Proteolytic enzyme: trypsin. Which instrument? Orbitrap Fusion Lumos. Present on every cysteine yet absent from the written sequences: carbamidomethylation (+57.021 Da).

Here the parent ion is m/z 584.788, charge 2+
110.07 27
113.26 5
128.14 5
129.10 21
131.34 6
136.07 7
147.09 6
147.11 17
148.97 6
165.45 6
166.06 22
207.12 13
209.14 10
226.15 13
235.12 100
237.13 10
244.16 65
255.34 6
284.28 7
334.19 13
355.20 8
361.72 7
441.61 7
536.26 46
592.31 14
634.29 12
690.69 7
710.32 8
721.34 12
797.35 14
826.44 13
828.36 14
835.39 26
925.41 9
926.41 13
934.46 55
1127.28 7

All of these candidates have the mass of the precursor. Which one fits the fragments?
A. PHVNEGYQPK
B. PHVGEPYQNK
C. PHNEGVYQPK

PHVNEGYQPK, candidate A.

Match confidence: 99%
Fragment ions: 110.07 -> H immonium, 129.10 -> y1-H2O, 136.07 -> Y immonium, 147.11 -> y1, 207.12 -> a2, 209.14 -> HV-CO internal, 226.15 -> y2-H2O, 235.12 -> b2, 237.13 -> HV internal, 244.16 -> y2, 334.19 -> b3, 355.20 -> y3-NH3, 536.26 -> y9²⁺, 592.31 -> y5, 634.29 -> b6, 721.34 -> y6, 797.35 -> b7, 835.39 -> y7, 925.41 -> b8, 934.46 -> y8